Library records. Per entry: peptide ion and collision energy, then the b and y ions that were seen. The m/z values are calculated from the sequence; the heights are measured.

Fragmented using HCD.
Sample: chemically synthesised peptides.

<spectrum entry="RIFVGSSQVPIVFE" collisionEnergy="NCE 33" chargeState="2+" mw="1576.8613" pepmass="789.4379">
<peaks>
  <pt mz="148.06" intensity="0.190" ion="y1"/>
  <pt mz="270.19" intensity="0.020" ion="b2"/>
  <pt mz="295.13" intensity="1.000" ion="y2"/>
  <pt mz="374.21" intensity="0.020" ion="b7(2+)"/>
  <pt mz="394.20" intensity="0.120" ion="y3"/>
  <pt mz="417.26" intensity="0.040" ion="b3"/>
  <pt mz="438.24" intensity="0.090" ion="b8(2+)"/>
  <pt mz="487.77" intensity="0.180" ion="b9(2+)"/>
  <pt mz="516.33" intensity="0.060" ion="b4"/>
  <pt mz="536.30" intensity="0.250" ion="b10(2+)"/>
  <pt mz="573.35" intensity="0.030" ion="b5"/>
  <pt mz="592.84" intensity="0.050" ion="b11(2+)"/>
  <pt mz="604.33" intensity="0.230" ion="y5"/>
  <pt mz="642.38" intensity="0.030" ion="b12(2+)"/>
  <pt mz="660.38" intensity="0.040" ion="b6"/>
  <pt mz="703.40" intensity="0.010" ion="y6"/>
  <pt mz="747.41" intensity="0.030" ion="b7"/>
  <pt mz="875.47" intensity="0.280" ion="b8"/>
  <pt mz="974.54" intensity="0.720" ion="b9"/>
  <pt mz="1184.68" intensity="0.270" ion="b11"/>
  <pt mz="1283.75" intensity="0.270" ion="b12"/>
</peaks>
</spectrum>

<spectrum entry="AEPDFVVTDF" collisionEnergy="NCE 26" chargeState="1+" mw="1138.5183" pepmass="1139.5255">
<peaks>
  <pt mz="201.09" intensity="0.020" ion="b2"/>
  <pt mz="281.11" intensity="0.030" ion="y2"/>
  <pt mz="298.14" intensity="0.020" ion="b3"/>
  <pt mz="382.16" intensity="0.050" ion="y3"/>
  <pt mz="413.17" intensity="0.020" ion="b4"/>
  <pt mz="481.23" intensity="0.050" ion="y4"/>
  <pt mz="560.24" intensity="0.300" ion="b5"/>
  <pt mz="580.30" intensity="0.060" ion="y5"/>
  <pt mz="659.30" intensity="1.000" ion="b6"/>
  <pt mz="727.37" intensity="0.030" ion="y6"/>
  <pt mz="758.37" intensity="0.660" ion="b7"/>
  <pt mz="859.42" intensity="0.210" ion="b8"/>
  <pt mz="939.45" intensity="0.480" ion="y8"/>
  <pt mz="974.45" intensity="0.130" ion="b9"/>
</peaks>
</spectrum>

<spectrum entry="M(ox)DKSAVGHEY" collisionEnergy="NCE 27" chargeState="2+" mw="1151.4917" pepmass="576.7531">
<peaks>
  <pt mz="182.08" intensity="0.190" ion="y1"/>
  <pt mz="263.07" intensity="0.100" ion="b2"/>
  <pt mz="311.12" intensity="0.050" ion="y2"/>
  <pt mz="391.16" intensity="0.070" ion="b3"/>
  <pt mz="421.69" intensity="0.500" ion="b8(2+)"/>
  <pt mz="445.72" intensity="0.120" ion="y8(2+)"/>
  <pt mz="448.18" intensity="0.090" ion="y3"/>
  <pt mz="486.22" intensity="1.000" ion="b9(2+)"/>
  <pt mz="505.20" intensity="0.150" ion="y4"/>
  <pt mz="549.23" intensity="0.060" ion="b5"/>
  <pt mz="604.27" intensity="0.040" ion="y5"/>
  <pt mz="648.30" intensity="0.130" ion="b6"/>
  <pt mz="675.31" intensity="0.080" ion="y6"/>
  <pt mz="705.32" intensity="0.150" ion="b7"/>
  <pt mz="762.34" intensity="0.220" ion="y7"/>
  <pt mz="842.38" intensity="0.230" ion="b8"/>
  <pt mz="890.44" intensity="0.050" ion="y8"/>
  <pt mz="1005.46" intensity="0.040" ion="y9"/>
</peaks>
</spectrum>

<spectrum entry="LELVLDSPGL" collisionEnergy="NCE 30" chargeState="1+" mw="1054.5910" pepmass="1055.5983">
<peaks>
  <pt mz="243.13" intensity="0.670" ion="b2"/>
  <pt mz="286.18" intensity="0.710" ion="y3"/>
  <pt mz="356.22" intensity="1.000" ion="b3"/>
  <pt mz="373.21" intensity="0.370" ion="y4"/>
  <pt mz="455.29" intensity="0.540" ion="b4"/>
  <pt mz="568.37" intensity="0.110" ion="b5"/>
  <pt mz="601.32" intensity="0.100" ion="y6"/>
  <pt mz="683.40" intensity="0.080" ion="b6"/>
  <pt mz="770.43" intensity="0.100" ion="b7"/>
  <pt mz="924.50" intensity="0.060" ion="b9"/>
</peaks>
</spectrum>

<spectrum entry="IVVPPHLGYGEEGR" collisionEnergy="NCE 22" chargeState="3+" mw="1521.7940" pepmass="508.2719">
<peaks>
  <pt mz="213.16" intensity="0.340" ion="b2"/>
  <pt mz="312.23" intensity="0.060" ion="b3"/>
  <pt mz="509.24" intensity="0.030" ion="y9(2+)"/>
  <pt mz="557.77" intensity="0.060" ion="y10(2+)"/>
  <pt mz="606.29" intensity="0.770" ion="y11(2+)"/>
  <pt mz="655.83" intensity="1.000" ion="y12(2+)"/>
  <pt mz="705.36" intensity="0.070" ion="y13(2+)"/>
  <pt mz="767.33" intensity="0.020" ion="y7"/>
  <pt mz="1114.53" intensity="0.030" ion="y10"/>
</peaks>
</spectrum>

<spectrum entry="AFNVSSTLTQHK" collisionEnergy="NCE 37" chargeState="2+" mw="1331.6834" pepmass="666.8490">
<peaks>
  <pt mz="147.11" intensity="0.150" ion="y1"/>
  <pt mz="219.11" intensity="0.610" ion="b2"/>
  <pt mz="284.17" intensity="0.450" ion="y2"/>
  <pt mz="333.16" intensity="0.670" ion="b3"/>
  <pt mz="412.23" intensity="0.090" ion="y3"/>
  <pt mz="432.22" intensity="0.070" ion="b4"/>
  <pt mz="513.28" intensity="0.330" ion="y4"/>
  <pt mz="626.36" intensity="0.100" ion="y5"/>
  <pt mz="727.41" intensity="0.170" ion="y6"/>
  <pt mz="814.44" intensity="0.340" ion="y7"/>
  <pt mz="901.47" intensity="1.000" ion="y8"/>
  <pt mz="1000.54" intensity="0.200" ion="y9"/>
  <pt mz="1114.59" intensity="0.180" ion="y10"/>
</peaks>
</spectrum>

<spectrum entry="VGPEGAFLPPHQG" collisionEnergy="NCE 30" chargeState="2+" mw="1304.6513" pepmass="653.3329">
<peaks>
  <pt mz="204.10" intensity="0.030" ion="y2"/>
  <pt mz="254.15" intensity="0.010" ion="b3"/>
  <pt mz="341.16" intensity="0.100" ion="y3"/>
  <pt mz="383.19" intensity="0.040" ion="b4"/>
  <pt mz="438.21" intensity="0.070" ion="y4"/>
  <pt mz="440.21" intensity="0.010" ion="b5"/>
  <pt mz="511.25" intensity="0.040" ion="b6"/>
  <pt mz="535.26" intensity="1.000" ion="y5"/>
  <pt mz="575.29" intensity="0.160" ion="y11(2+)"/>
  <pt mz="603.80" intensity="0.030" ion="y12(2+)"/>
  <pt mz="648.35" intensity="0.100" ion="y6"/>
  <pt mz="658.32" intensity="0.040" ion="b7"/>
  <pt mz="771.40" intensity="0.060" ion="b8"/>
  <pt mz="795.41" intensity="0.060" ion="y7"/>
  <pt mz="866.45" intensity="0.030" ion="y8"/>
  <pt mz="923.47" intensity="0.090" ion="y9"/>
  <pt mz="1052.52" intensity="0.020" ion="y10"/>
</peaks>
</spectrum>

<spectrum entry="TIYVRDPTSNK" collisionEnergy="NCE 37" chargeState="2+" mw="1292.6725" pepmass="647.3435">
<peaks>
  <pt mz="147.11" intensity="0.370" ion="y1"/>
  <pt mz="215.14" intensity="0.550" ion="b2"/>
  <pt mz="261.16" intensity="0.300" ion="y2"/>
  <pt mz="331.16" intensity="0.060" ion="y6(2+)"/>
  <pt mz="348.19" intensity="0.290" ion="y3"/>
  <pt mz="378.20" intensity="0.220" ion="b3"/>
  <pt mz="449.24" intensity="0.080" ion="y4"/>
  <pt mz="477.27" intensity="0.040" ion="b4"/>
  <pt mz="540.28" intensity="0.130" ion="y9(2+)"/>
  <pt mz="546.29" intensity="0.520" ion="y5"/>
  <pt mz="596.82" intensity="0.020" ion="y10(2+)"/>
  <pt mz="633.37" intensity="0.220" ion="b5"/>
  <pt mz="661.32" intensity="0.050" ion="y6"/>
  <pt mz="748.40" intensity="1.000" ion="b6"/>
  <pt mz="817.42" intensity="0.150" ion="y7"/>
  <pt mz="845.45" intensity="0.020" ion="b7"/>
  <pt mz="916.48" intensity="0.230" ion="y8"/>
  <pt mz="946.50" intensity="0.110" ion="b8"/>
  <pt mz="1033.53" intensity="0.100" ion="b9"/>
  <pt mz="1079.55" intensity="0.820" ion="y9"/>
  <pt mz="1147.57" intensity="0.140" ion="b10"/>
  <pt mz="1192.63" intensity="0.020" ion="y10"/>
</peaks>
</spectrum>